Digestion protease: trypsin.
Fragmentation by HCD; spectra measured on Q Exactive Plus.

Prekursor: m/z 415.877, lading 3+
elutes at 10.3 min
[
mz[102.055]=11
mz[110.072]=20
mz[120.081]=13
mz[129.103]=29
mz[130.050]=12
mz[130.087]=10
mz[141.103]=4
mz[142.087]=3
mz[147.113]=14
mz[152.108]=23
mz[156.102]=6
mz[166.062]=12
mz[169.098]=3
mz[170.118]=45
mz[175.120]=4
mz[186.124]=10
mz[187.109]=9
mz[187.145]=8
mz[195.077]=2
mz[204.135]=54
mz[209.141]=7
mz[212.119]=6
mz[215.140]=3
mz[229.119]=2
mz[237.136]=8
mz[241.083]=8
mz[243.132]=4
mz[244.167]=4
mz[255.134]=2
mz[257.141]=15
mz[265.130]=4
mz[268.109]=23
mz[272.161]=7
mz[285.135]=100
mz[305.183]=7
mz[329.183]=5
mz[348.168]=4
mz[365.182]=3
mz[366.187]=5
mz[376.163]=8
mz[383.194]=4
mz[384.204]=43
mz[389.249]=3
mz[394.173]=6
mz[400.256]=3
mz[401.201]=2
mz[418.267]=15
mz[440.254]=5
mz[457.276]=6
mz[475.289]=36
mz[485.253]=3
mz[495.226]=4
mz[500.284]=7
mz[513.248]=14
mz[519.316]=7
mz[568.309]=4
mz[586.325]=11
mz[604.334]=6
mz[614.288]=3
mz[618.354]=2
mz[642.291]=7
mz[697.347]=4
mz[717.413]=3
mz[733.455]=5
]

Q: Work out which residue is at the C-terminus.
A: K = lysine.

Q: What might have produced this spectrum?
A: FHVEEEGK[hydroxyisobutyryl]GK (0.90)

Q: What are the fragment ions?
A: 102.055 immonium E; 110.072 immonium H; 120.081 immonium F; 129.103 y_1-H2O; 130.087 y_1-NH3; 147.113 y_1; 186.124 y_2-H2O; 187.109 y_2-NH3; 204.135 y_2; 209.141 int(HV-CO); 229.119 int(VE); 237.136 int(HV); 244.167 int(GK[hydroxyisobutyryl]-CO); 257.141 a_2; 272.161 int(GK[hydroxyisobutyryl]); 285.135 b_2; 329.183 int(GK[hydroxyisobutyryl]G); 383.194 int(EGK[hydroxyisobutyryl]-H2O); 384.204 b_3; 400.256 y_3-H2O; 401.201 int(EGK[hydroxyisobutyryl]); 418.267 y_3; 457.276 y_4-H2O; 475.289 y_4; 485.253 a_4; 513.248 b_4; 586.325 y_5-H2O; 604.334 y_5; 642.291 b_5

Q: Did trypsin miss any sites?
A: Count: 0.

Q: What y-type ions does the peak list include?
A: y1, y2, y3, y4 and y5.

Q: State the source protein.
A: Phosphoglycerate kinase 1 (Pgk1, P09411), residues 124 to 133 (other genes whose proteins hold it: 1).

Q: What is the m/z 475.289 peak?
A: The peak at m/z 475.289 is y_4: the last 4 residues (GKGK), charge 1+.